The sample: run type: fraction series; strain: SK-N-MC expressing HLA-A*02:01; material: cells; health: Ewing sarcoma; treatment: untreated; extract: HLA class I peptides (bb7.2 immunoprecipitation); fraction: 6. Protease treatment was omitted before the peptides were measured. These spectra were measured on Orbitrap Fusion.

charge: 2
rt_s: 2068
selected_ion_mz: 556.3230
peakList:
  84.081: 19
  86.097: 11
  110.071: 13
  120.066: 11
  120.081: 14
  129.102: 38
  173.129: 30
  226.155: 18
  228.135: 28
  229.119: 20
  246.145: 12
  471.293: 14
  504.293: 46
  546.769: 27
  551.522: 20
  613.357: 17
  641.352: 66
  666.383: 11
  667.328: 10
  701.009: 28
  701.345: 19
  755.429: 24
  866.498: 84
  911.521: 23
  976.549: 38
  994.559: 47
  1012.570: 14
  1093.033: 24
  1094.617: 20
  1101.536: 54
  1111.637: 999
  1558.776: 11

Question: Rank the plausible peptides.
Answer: SLFRHPKQV
ID confidence: 99%

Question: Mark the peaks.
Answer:
1111.637 → p
866.498 → b7
641.352 → b5
994.559 → b8
504.293 → b4
976.549 → b8-H2O
173.129 → a2
228.135 → y2-H2O
911.521 → y7
229.119 → y2-NH3
84.081 → imm. K-NH3
613.357 → a5
471.293 → y4
120.081 → imm. F
110.071 → imm. H
246.145 → y2
86.097 → imm. L/I